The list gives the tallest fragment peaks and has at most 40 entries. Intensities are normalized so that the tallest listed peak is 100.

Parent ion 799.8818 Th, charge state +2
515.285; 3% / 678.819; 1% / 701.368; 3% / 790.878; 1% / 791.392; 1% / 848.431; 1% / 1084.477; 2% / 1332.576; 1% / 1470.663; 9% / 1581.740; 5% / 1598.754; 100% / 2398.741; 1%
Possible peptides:
- KDDGSFTFWPDRK (confidence 0.90)
Calculated monoisotopic mass: 1597.7525 Da
Observed mass: 1597.749 Da
Fragment matches:
- 1598.754: precursor
- 1470.663: y12
- 701.368: y5
- 515.285: y4
- 1084.477: b9
- 848.431: y6
- 790.878: precursor-H2O 2+

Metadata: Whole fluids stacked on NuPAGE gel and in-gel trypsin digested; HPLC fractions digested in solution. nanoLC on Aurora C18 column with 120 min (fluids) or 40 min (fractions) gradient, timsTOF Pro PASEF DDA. The digestion used trypsin. The measurements were made on timsTOF Pro.